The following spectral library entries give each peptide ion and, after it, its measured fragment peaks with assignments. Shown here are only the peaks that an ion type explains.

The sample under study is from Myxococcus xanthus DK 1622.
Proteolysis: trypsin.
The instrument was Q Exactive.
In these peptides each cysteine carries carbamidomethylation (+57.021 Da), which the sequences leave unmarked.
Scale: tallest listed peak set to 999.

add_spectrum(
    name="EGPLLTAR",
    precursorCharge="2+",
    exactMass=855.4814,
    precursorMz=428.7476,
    mz_array=[727.444,670.427,573.372,460.288,443.263,442.276,379.197,347.204,335.716,330.177,284.125,268.166,266.113,246.156,211.145,187.071,183.149,175.119,169.060,159.077,158.092,155.081,127.087,112.087,102.056,86.097,84.045,74.061,70.066],
    intensity_array=[45,73,219,605,19,36,55,601,216,17,19,20,501,85,107,57,214,355,58,51,70,59,59,20,84,920,87,21,999],
    label=["y7","y6","y5","y4","y4-NH3","y4-H2O","b4-H2O","y3","y6++","y3-NH3","b3","internal GPL","b3-H2O","y2","internal PL","b2","internal PL-CO","y1","b2-H2O","a2","y1-NH3","internal GP","internal GP-CO","imm(R-NH3)","a1","imm(L/I)","imm(E-H2O)","imm(T)","imm(P)"]
)
Probability correct: 99%

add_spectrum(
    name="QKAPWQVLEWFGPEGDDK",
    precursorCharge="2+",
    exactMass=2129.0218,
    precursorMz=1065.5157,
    mz_array=[1802.846,1519.709,1391.646,1292.568,1179.505,1056.518,1050.459,864.374,753.396,717.301,699.289,660.285,511.269,434.189,412.199,328.197,311.171,310.185,284.140,262.139,257.161,244.129,240.135,239.151,228.134,169.098],
    intensity_array=[706,189,283,563,380,390,559,594,125,999,109,483,140,344,357,909,466,168,347,193,152,112,525,458,170,172],
    label=["y15","y13","y12","y11","y10","precursor-H2O++","y9","y8","internal PWQVLE","y7","y7-H2O","y6","internal PWQV","y4","internal PWQ","b3","b3-NH3","b3-H2O","internal PW","y2","b2","y2-H2O","b2-NH3","b2-H2O","internal QV","internal AP"]
)
Probability correct: 99%

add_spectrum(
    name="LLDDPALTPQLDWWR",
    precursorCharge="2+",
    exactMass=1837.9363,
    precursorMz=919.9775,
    mz_array=[1612.789,1497.750,1382.723,1285.671,1214.630,1101.548,1000.500,839.451,821.441,738.401,691.867,682.858,662.304,625.320,547.277,457.231,399.150,397.209,383.229,361.198,344.146,342.203,339.203,328.114,284.123,282.181,229.118,227.175,226.118,215.139,213.087,201.123,199.181,185.128,175.119,169.097,159.092,157.133,141.102],
    intensity_array=[81,54,457,119,229,531,999,72,48,71,56,56,68,121,237,140,93,57,84,45,69,100,55,54,100,203,49,245,138,61,52,45,462,47,179,258,67,27,110],
    label=["y13","y12","y11","y10","y9","y8","y7","b8","b8-H2O","b7","y11++","y11-H2O++","y4","b6","y3","b4","internal DDPA","internal DPAL","internal PALT","y2","internal LDD","b3","internal PQL","internal DDP","internal DPA","internal PAL","internal LD","b2","internal PQ","internal LT","internal DP","internal LD-CO","a2","internal AL","y1","internal PA","imm(W)","internal AL-CO","internal PA-CO"]
)
Probability correct: 99%

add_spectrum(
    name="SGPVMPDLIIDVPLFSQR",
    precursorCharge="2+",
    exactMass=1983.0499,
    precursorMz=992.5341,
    mz_array=[1643.883,1512.842,1415.786,1300.764,1187.677,1074.594,961.508,910.474,846.482,747.415,730.390,667.368,472.222,457.213,454.211,444.228,439.257,390.209,341.182,328.169,326.171,323.171,313.187,254.150,242.114,213.087,211.145,197.129,183.149,175.119,169.134,155.081],
    intensity_array=[100,999,39,94,140,236,168,49,273,291,29,53,129,25,84,86,64,30,278,27,118,85,277,52,130,36,52,97,53,33,195,27],
    label=["y14","y13","y12","y11","y10","y9","y8","b9","y7","y6","y6-NH3","internal PDLIID","b5","internal MPDL","b5-H2O","a5","internal PDLI","y3","b4","internal PVM","internal PDL","b4-H2O","a4","internal GPV","b3","internal PD","internal PL","internal PV","internal PL-CO","y1","internal PV-CO","internal GP"]
)
Probability correct: 99%